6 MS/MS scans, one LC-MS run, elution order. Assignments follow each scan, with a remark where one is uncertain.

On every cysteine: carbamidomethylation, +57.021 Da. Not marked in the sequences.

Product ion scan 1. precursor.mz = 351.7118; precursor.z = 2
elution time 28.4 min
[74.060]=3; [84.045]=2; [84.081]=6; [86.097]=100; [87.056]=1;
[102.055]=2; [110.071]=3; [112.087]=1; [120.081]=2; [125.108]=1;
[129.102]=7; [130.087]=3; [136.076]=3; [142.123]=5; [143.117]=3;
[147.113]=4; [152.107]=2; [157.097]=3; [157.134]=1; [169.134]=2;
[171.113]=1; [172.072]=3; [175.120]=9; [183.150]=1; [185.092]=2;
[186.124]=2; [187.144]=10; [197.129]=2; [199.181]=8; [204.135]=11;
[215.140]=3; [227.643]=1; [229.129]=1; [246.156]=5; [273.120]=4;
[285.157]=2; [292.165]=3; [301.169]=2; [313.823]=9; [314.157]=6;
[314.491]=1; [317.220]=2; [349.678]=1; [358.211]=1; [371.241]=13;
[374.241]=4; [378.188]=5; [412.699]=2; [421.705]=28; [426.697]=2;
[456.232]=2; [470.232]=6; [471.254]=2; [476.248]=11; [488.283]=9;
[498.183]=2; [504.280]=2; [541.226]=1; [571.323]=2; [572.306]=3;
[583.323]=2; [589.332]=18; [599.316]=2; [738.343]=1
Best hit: LTNGLGK
Reliability: 95%
Other candidates: none
Formula: C30H55N9O10
Monoisotopic mass: 701.4072 Da
Precursor error: +2.6 ppm
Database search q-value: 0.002
Neutral mass: 701.409 Da
Peaks accounted for:
- y1, 147.11
- y2, 204.14
- y3, 317.22
- y4, 374.24
- y5, 488.28
- y6, 589.33
- b2, 215.14
- y1-H2O, 129.10
- y1-NH3, 130.09
- y2-H2O, 186.12
- y5-NH3, 471.25
- y6-H2O, 571.32
- y6-NH3, 572.31
- b2-H2O, 197.13
- a2, 187.14
- int(GL-CO), 143.12
- int(GL), 171.11
- int(NG), 172.07
- int(TNG), 273.12
- int(NGL), 285.16
- immonium T, 74.06
- immonium K-NH3, 84.08
- immonium L/I, 86.10
- immonium N, 87.06

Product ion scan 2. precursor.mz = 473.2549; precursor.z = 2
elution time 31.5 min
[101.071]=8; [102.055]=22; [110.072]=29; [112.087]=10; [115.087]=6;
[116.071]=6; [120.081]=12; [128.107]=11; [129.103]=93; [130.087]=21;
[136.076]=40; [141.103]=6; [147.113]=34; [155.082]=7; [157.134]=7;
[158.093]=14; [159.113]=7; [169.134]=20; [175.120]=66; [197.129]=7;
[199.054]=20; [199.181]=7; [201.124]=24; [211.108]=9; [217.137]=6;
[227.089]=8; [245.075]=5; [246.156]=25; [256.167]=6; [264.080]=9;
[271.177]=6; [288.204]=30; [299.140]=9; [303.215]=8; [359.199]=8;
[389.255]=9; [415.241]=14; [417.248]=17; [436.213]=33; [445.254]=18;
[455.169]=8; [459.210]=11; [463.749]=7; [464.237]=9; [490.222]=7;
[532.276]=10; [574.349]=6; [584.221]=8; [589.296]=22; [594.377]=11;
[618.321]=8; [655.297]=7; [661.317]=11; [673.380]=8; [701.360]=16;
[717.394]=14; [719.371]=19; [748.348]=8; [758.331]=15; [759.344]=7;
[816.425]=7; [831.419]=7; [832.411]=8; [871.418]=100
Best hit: no reliable match
Neutral mass: 944.495 Da

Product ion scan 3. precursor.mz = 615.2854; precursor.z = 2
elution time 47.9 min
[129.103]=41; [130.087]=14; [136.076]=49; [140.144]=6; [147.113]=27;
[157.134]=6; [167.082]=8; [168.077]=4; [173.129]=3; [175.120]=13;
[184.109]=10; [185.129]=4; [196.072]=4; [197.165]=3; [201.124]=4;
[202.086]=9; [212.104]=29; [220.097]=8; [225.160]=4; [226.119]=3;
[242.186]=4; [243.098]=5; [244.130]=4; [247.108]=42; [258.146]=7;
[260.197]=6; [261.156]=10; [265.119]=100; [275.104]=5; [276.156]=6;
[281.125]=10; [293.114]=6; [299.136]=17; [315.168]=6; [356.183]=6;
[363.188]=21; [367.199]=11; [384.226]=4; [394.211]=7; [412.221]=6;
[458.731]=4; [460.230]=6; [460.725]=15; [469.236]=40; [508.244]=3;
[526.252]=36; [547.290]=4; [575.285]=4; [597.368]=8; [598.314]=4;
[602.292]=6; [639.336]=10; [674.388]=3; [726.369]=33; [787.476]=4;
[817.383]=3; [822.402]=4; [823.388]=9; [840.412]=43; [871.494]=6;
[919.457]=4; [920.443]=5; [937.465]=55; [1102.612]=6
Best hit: EYPNSIYSEK
Reliability: 90%
Other candidates: none
Formula: C55H80N12O20
Monoisotopic mass: 1228.5612 Da
Precursor error: -4.0 ppm
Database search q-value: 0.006
Taxon: Bombyx mori
Neutral mass: 1228.556 Da
Peaks accounted for:
- y1, 147.11
- y2, 276.16
- y3, 363.19
- y4, 526.25
- y5, 639.34
- y6, 726.37
- y7, 840.41
- y8, 937.47
- y8^2, 469.24
- b2, 293.11
- y1-H2O, 129.10
- y1-NH3, 130.09
- y2-H2O, 258.15
- y4-H2O, 508.24
- y7-H2O, 822.40
- y7-NH3, 823.39
- y8-H2O, 919.46
- y8-NH3, 920.44
- y8-H2O^2, 460.23
- y8-NH3^2, 460.73
- b2-H2O, 275.10
- a2, 265.12
- int(SI-CO), 173.13
- int(PN-CO), 184.11
- int(SI), 201.12
- int(PN), 212.10
- int(PNS-H2O), 281.13
- int(PNS), 299.14
- int(NSI), 315.17
- int(PNSI), 412.22
- int(PNSIY), 575.29
- immonium Y, 136.08

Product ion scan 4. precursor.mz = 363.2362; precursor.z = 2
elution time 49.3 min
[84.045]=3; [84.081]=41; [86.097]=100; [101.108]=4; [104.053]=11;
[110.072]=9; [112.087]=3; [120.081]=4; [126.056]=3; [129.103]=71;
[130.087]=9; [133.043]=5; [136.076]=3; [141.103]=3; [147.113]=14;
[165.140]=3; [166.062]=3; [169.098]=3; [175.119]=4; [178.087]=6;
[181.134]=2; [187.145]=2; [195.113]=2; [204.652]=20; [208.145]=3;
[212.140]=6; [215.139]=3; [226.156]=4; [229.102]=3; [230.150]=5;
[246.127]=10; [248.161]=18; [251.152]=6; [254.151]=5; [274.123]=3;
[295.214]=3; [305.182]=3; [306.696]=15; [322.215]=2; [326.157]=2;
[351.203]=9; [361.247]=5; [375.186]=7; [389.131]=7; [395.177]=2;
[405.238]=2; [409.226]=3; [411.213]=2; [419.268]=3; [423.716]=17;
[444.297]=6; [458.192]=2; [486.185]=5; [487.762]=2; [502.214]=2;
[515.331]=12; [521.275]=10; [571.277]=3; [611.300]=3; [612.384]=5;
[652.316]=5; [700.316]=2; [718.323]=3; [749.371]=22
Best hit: LPAGVIR
Reliability: 50%
Other candidates: none
Neutral mass: 724.458 Da
Peaks accounted for:
- y1, 175.12
- y4, 444.30
- y5, 515.33
- y6, 612.38
- y6^2, 306.70
- immonium L/I, 86.10
- immonium R-NH3, 112.09

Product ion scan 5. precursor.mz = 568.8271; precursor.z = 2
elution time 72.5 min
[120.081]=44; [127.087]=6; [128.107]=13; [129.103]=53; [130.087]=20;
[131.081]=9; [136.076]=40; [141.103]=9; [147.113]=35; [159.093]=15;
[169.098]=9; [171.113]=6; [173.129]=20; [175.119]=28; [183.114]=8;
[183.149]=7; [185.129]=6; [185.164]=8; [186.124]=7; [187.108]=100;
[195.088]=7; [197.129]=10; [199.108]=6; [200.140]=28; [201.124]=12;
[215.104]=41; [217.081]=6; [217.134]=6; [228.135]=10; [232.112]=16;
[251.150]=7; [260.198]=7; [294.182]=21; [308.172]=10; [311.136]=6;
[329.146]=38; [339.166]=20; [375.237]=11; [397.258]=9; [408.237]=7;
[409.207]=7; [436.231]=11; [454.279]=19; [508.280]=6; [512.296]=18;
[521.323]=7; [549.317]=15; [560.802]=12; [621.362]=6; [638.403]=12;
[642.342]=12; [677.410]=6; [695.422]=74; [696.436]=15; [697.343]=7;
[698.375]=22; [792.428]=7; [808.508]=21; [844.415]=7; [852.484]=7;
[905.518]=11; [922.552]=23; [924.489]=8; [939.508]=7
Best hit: unassigned
Neutral mass: 1135.640 Da

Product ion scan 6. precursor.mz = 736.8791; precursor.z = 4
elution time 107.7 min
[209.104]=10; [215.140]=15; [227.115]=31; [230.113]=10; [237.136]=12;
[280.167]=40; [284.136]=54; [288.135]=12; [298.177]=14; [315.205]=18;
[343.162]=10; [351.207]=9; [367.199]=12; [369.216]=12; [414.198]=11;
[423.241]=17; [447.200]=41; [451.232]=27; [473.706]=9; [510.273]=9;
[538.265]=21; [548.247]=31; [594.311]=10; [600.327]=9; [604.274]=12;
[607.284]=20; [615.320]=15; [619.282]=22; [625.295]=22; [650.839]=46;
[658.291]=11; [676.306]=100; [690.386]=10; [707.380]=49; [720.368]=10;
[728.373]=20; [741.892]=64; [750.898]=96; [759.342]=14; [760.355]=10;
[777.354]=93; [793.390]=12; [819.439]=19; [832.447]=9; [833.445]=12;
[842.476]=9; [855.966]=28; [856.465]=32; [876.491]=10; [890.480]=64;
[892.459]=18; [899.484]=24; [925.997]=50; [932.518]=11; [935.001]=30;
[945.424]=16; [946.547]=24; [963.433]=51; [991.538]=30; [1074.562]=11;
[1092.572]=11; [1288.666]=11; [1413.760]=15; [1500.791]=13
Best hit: not identified
Neutral mass: 2943.487 Da

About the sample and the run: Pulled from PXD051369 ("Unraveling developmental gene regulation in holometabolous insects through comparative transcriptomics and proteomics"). Organism: Bombyx mori. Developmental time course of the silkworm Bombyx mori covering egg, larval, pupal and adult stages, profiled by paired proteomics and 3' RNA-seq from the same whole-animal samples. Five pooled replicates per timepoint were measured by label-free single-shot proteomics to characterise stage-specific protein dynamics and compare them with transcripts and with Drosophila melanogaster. Sample details: material: whole animal; time: pupa, day 3 post-pupation; stage: pupa. For digestion, trypsin was used. Instrument = Orbitrap Exploris 480; fragmentation = HCD.